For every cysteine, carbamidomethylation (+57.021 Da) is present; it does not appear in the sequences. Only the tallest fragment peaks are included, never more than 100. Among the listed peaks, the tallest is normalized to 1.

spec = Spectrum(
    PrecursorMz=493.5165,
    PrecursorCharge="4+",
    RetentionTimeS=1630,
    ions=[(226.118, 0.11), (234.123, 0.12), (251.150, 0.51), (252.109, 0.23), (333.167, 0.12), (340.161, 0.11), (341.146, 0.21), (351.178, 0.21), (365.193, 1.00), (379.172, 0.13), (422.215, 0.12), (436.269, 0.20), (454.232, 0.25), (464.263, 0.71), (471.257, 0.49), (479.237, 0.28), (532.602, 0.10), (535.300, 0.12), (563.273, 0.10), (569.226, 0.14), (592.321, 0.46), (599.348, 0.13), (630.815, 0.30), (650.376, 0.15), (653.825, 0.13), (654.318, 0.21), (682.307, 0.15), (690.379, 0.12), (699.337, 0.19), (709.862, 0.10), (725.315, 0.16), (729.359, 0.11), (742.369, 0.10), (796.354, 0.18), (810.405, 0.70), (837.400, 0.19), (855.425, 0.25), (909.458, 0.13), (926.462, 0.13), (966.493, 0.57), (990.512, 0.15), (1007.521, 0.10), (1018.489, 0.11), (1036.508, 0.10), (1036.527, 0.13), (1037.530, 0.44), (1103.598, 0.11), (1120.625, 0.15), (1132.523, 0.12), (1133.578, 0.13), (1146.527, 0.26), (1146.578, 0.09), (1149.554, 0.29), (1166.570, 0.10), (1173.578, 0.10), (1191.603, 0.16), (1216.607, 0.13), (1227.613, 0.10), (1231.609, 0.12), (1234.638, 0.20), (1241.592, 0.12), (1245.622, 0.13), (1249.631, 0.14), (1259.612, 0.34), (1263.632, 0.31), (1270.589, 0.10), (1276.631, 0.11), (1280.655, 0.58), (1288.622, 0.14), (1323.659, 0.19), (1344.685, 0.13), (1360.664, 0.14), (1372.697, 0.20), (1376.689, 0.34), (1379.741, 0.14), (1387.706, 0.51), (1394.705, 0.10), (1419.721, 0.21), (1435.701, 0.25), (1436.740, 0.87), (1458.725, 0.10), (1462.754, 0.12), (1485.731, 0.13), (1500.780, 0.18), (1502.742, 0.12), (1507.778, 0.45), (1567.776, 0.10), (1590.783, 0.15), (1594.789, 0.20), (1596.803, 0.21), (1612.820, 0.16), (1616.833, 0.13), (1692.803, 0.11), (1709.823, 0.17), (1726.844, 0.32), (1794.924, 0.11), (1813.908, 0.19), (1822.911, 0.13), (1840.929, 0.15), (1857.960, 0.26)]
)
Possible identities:
* IHNVAGVCHRDLKPQNL: confident
Elemental formula: C84H139N29O24S | Calculated monoisotopic mass: 1970.0268 Da | Precursor error: +5.1 ppm | Share of listed intensity explained: 41% | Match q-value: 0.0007 | Measured neutral mass: 1970.037 Da | Stretches of unproven order: H9-D11, P14-L17
Assignments: b2 at 251.150; internal-PQN at 340.161; internal-HNV at 351.178; b3 at 365.193; internal-HNVA at 422.215; a4 at 436.269; y4-NH3 at 454.232; b4 at 464.263; y4 at 471.257; b5 at 535.300; internal-CHRD at 569.226; b6 at 592.321; y5 at 599.348; y12-H2O++ at 709.862; y9-NH3 at 1103.598; y9 at 1120.625; a11 at 1231.609; b11-H2O at 1241.592; b11 at 1259.612; y10-NH3 at 1263.632; y10 at 1280.655; b12 at 1372.697; y11 at 1379.741; y12-NH3 at 1419.721; y12 at 1436.740; b13 at 1500.780; y13 at 1507.778; b16-NH3 at 1822.911; y16-NH3 at 1840.929; y16 at 1857.960

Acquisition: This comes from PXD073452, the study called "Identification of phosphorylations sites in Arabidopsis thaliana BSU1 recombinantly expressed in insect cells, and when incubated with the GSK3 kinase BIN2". organism=Arabidopsis thaliana. The study maps in vitro phosphorylation sites of the Arabidopsis phosphatase BSU1 (Kelch domain, phosphatase domain and full-length protein) expressed in baculovirus-infected insect cells. The proteins were analysed alone (control) or after incubation with the GSK3 kinase BIN2 expressed in E. coli, with ATP and MgCl2. Digestion enzyme: chymotrypsin.